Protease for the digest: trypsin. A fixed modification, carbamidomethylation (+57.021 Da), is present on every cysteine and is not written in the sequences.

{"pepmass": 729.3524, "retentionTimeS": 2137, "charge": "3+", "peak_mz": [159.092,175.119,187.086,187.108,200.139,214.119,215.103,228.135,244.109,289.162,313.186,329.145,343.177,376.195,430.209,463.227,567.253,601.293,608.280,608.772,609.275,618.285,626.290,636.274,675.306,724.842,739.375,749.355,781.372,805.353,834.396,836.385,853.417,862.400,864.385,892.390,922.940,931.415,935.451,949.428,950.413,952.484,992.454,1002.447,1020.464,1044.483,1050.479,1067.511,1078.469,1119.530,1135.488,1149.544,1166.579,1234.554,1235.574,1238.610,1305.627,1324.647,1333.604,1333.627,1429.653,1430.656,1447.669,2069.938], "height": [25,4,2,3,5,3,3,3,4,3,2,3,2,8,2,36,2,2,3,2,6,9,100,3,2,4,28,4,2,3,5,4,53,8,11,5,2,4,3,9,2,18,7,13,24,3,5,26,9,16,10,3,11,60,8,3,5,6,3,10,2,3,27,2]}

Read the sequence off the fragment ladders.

Precursor m/z 729.3524, charge 3+, neutral mass 2185.035 Da.

y fragments, read from the C-terminus, starting with one water and one proton (19.018):
y1 175.119: +156.101 = R
y? 289.162: +114.043 = maybe N, or G + G
y? 376.195: +87.033 = S
y? 463.227: +87.032 = S
y? 626.290: +163.063 = Y
y? 739.375: +113.085 = L/I
y? 853.417: +114.042 = N
y? 952.484: +99.067 = V
y? 1067.511: +115.027 = D
y? 1166.579: +99.068 = V
y? 1324.647: +158.068 = a gap, perhaps A + S, or G + T
Remainder from the last y ion to MH+: 861.40 = a stretch of undetermined residues

For the b series, read from the N-terminus and start from a proton (1.007):
b? 343.177: +342.170 = a gap, perhaps R + W
b? 430.209: +87.032 = S
b? 862.400: +432.191 = a stretch of undetermined residues
b? 949.428: +87.028 = S
b? 1020.464: +71.036 = A
b? 1119.530: +99.066 = V
b? 1234.554: +115.024 = D
b? 1333.627: +99.073 = V
b? 1447.669: +114.042 = N

Putting the steps together: (342.170 Da)S(432.191 Da)SAVDVNLYSS(114.043 Da)R. This is not a full sequence. Any L could be I.

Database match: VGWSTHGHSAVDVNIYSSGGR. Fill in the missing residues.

VGW weighs 342.169, for the gap of 342.170.
THGH weighs 432.187, for the gap of 432.191.
GG weighs 114.043, for the gap of 114.043.
The peptide's calculated mass is 2185.030 Da.

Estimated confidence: 0.99
What each peak is:
175.119 → y1
289.162 → y3
376.195 → y4
463.227 → y5
626.290 → y6
739.375 → y7
853.417 → y8
952.484 → y9
1067.511 → y10
1166.579 → y11
1324.647 → y13
343.177 → b3
430.209 → b4
862.400 → b8
949.428 → b9
1020.464 → b10
1119.530 → b11
1234.554 → b12
1333.627 → b13
1447.669 → b14
608.280 → y6-H2O
836.385 → y8-NH3
935.451 → y9-NH3
1050.479 → y10-NH3
1149.544 → y11-NH3
2069.938 → y20-NH3
931.415 → b9-H2O
1002.447 → b10-H2O
608.772 → b12-H2O++
1429.653 → b14-H2O
1430.656 → b14-NH3
834.396 → a8
1305.627 → a13
187.108 → internal VD-CO
200.139 → internal NI-CO
214.119 → internal VN
215.103 → internal VD
228.135 → internal NI
244.109 → internal GW
329.145 → internal DVN
159.092 → imm(W)